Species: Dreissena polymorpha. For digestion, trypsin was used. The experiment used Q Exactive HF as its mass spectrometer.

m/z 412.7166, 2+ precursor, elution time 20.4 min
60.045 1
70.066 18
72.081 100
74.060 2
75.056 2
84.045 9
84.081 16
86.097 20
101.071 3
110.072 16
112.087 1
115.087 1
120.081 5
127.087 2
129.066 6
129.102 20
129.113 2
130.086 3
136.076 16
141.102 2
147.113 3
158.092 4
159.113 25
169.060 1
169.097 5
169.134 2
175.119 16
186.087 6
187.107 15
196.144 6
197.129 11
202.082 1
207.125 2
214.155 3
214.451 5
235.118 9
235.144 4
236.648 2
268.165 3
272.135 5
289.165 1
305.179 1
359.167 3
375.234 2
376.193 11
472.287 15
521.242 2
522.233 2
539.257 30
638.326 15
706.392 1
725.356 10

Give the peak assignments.
175.119 [y1 +R], 289.165 [y2 +N], 376.193 [y3 +S], 539.257 [y4 +Y], 638.326 [y5 +V], 725.356 [y6 +S], 187.107 [b2 +VS], 158.092 [y1-NH3], 272.135 [y2-NH3], 359.167 [y3-NH3], 521.242 [y4-H2O], 522.233 [y4-NH3], 169.097 [b2-H2O], 268.165 [b3-H2O], 159.113 [a2], 202.082 [internal SN], 60.045 [S immonium], 72.081 [V immonium], 112.087 [R-NH3 immonium], 129.113 [R immonium], 136.076 [Y immonium]

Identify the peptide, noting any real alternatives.
* VSVYSNR | confident

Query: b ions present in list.
b2.

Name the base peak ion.
mz=72.081; ion=V immonium; description=the immonium ion of valine

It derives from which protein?
WSC domain-containing protein (DPMN_146492, A0A9D4FAE9), residues 137 to 143.

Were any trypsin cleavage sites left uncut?
Zero missed sites.